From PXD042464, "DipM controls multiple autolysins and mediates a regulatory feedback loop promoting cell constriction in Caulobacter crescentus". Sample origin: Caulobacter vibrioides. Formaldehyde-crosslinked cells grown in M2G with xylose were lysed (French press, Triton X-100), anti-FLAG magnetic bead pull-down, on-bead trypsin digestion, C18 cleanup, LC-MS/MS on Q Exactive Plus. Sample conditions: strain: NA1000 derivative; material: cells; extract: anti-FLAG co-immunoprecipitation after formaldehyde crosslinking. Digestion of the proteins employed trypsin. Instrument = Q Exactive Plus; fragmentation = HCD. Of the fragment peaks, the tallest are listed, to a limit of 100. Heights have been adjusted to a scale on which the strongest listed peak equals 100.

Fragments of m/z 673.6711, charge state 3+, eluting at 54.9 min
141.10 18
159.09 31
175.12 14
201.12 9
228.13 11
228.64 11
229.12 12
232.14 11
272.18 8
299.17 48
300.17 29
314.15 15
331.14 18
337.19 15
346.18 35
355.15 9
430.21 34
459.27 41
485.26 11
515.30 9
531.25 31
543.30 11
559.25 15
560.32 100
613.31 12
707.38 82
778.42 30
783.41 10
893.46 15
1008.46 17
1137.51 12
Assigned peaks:
- 175.12: y1
- 232.14: y2
- 346.18: y3
- 459.27: y4
- 560.32: y5
- 707.38: y6
- 778.42: y7
- 893.46: y8
- 1008.46: y9
- 1137.51: y10
- 300.17: b2
- 485.26: b4
- 613.31: b5
- 783.41: b7
- 272.18: a2
- 201.12: internal VE-CO
- 228.13: internal LN
- 229.12: internal VE
- 299.17: internal QLG
- 314.15: internal NAQ
- 159.09: imm. W
Peptide candidates:
* IWNAQLGVEDDAFTLNGR | 99%
Modifications: none | Elemental formula: C89H135N25O29 | Precursor mass error: +2.8 ppm | Bonds covered: 14 of 17 | From protein: Peptidase, M16 family (CCNA_02721, A0A0H3CCX1) | Species: Caulobacter vibrioides | Residues whose order the peaks leave open: I1-W2, N3-A4, L6-G7